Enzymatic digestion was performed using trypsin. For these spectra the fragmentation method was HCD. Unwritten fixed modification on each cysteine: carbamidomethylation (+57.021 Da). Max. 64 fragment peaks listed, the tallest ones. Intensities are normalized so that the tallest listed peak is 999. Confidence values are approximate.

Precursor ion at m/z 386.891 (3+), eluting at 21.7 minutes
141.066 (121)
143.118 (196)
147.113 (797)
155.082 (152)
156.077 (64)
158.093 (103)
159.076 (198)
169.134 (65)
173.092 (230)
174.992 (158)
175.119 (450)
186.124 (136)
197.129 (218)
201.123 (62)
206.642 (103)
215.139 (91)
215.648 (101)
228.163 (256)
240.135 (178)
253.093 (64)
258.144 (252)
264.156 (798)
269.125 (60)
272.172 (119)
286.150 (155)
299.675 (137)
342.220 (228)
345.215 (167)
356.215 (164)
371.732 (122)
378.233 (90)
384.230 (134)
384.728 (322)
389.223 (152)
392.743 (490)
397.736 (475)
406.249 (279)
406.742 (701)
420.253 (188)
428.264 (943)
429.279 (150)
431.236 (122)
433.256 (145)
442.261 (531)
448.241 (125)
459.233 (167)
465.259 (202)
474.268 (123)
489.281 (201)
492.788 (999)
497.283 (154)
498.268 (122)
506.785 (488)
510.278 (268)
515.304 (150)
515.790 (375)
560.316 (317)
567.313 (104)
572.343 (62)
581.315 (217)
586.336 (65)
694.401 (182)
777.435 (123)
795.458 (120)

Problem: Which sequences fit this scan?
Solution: RVRDALTAEK (prob. 0.99)

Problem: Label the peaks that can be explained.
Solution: 147.113 is y1; 448.241 is y4; 206.642 is b3++; 264.156 is b4++; 299.675 is b5++; 356.215 is b6++; 406.742 is b7++; 442.261 is b8++; 506.785 is b9++; 258.144 is y2-H2O; 510.278 is b4-NH3; 581.315 is b5-NH3; 694.401 is b6-NH3; 397.736 is b7-H2O++; 433.256 is b8-H2O++; 498.268 is b9-NH3++

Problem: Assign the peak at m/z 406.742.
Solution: Peak m/z 406.742 -> b7++: the first 7 residues (RVRDALT), charge 2+.

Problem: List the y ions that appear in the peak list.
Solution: y1 and y4.